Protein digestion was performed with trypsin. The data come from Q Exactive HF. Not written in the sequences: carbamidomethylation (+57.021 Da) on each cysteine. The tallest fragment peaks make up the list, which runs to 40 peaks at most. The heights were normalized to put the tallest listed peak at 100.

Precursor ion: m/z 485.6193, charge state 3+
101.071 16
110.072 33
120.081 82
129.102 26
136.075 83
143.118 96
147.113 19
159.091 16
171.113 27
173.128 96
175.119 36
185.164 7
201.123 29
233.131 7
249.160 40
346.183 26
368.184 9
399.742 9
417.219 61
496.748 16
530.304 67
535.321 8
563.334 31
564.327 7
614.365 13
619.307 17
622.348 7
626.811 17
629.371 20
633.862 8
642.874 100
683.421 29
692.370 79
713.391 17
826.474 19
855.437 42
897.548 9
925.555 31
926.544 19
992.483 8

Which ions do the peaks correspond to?
y1 175.119
y3 346.183
y4 417.219
y5 530.304
y6 629.371
y11^2+ 614.365
y12^2+ 642.874
b2 171.113
b7 713.391
b8 826.474
b9 925.555
y12-18^2+ 633.862
a2 143.118
a9 897.548
internal-SL-28 173.128
internal-SL 201.123

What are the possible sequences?
GLGSLRELVLAGNR
Confidence: confident
Lower-ranked matches: -

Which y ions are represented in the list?
y1, y3, y4, y5, y6, y11 and y12.

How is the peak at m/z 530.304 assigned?
m/z 530.304 is y5: the last 5 residues (LAGNR), charge 1+.

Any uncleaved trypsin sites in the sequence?
No cut occurred after R6, so the count is 1.

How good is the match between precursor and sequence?
With a calculated m/z of 485.6194, the error comes to -0.3 ppm.